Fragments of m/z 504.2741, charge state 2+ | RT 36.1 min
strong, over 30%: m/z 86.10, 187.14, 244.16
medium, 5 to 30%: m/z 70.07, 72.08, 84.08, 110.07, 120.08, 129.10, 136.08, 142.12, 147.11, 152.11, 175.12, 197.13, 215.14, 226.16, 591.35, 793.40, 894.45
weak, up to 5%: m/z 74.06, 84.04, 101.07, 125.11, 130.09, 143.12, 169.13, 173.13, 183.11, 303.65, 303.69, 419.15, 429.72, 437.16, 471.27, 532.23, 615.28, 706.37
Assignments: 147.11 y1; 244.16 y2; 591.35 y5; 706.37 y6; 793.40 y7; 894.45 y8; 215.14 b2; 129.10 y1-H2O; 130.09 y1-NH3; 226.16 y2-H2O; 197.13 b2-H2O; 187.14 a2; 437.16 SDFS internal; 70.07 immonium P; 74.06 immonium T; 84.08 immonium K-NH3; 86.10 immonium L/I; 120.08 immonium F
Best hit: LTSDFSLPK - very strong, 99%
Elemental formula: C46H74N10O15 | Precursor error: +0.1 ppm | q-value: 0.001

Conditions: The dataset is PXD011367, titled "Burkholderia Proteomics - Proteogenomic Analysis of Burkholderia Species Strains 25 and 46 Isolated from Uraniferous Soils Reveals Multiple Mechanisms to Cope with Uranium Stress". The sample is from Burkholderia sp. H5.7(2011). Conditions of this sample: strain: SRS-46; genome: SAMN08567954; material: cells; treatment: untreated (no uranium); dose: 0 µM uranium; time: 1 day; medium: 4 M medium with 0.04% yeast extract. The protein sample was treated with trypsin for digestion. Source instrument: Q Exactive.